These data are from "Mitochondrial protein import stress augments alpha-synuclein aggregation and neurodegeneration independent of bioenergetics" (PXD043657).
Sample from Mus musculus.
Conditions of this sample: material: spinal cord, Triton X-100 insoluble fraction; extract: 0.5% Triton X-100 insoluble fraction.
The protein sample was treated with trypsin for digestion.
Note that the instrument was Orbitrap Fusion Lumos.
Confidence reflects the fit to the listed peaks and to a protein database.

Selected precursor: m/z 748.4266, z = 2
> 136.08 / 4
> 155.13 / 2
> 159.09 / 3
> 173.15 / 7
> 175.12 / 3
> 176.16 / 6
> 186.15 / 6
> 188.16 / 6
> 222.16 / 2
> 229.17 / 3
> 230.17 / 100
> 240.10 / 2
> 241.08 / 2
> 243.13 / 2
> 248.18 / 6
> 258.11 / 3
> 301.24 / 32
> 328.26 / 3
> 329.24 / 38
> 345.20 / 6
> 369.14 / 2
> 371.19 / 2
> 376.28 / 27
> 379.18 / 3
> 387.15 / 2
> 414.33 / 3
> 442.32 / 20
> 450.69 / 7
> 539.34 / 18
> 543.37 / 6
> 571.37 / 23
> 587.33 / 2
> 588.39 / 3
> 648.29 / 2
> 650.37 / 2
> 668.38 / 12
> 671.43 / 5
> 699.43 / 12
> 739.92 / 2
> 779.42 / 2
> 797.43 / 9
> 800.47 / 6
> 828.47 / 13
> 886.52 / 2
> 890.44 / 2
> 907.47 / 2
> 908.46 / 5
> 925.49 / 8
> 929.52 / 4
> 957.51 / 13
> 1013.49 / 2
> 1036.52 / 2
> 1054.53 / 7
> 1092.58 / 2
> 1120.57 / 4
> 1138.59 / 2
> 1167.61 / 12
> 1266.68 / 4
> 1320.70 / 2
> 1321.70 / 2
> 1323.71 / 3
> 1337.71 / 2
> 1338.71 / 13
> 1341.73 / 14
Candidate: [+229.1629]-VLEQEEYK[+229.1629]
Confidence in the match: 0.99
PTMs: a TMT 6/10/11-plex tag on the N-terminus and a TMT 6/10/11-plex tag on K8 | Elemental formula: C62[13C]8H112N12[15N]2O21 | Explained intensity: 77% | Backbone bonds with an ion: 7 of 7 | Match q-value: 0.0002 | Residues the ladder does not order: none
Fragment annotation: y1 (376.28), y2 (539.34), y3 (668.38), y4 (797.43), y5 (925.49), y6 (1054.53), y7 (1167.61), b1 (329.24), b2 (442.32), b3 (571.37), b4 (699.43), b5 (828.47), b6 (957.51), b7 (1120.57), y3-H2O (650.37), y4-H2O (779.42), y5-H2O (907.47), y5-NH3 (908.46), y6-H2O (1036.52), a1 (301.24), a2 (414.33), a3 (543.37), a4 (671.43), a5 (800.47), a6 (929.52), a7 (1092.58), p-NH3 2+ (739.92), EQ-H2O internal (240.10), LE internal (243.13), EQ internal (258.11), EQE-H2O internal (369.14), LEQ internal (371.19), EQE internal (387.15), imm Y (136.08), whole tag (230.17)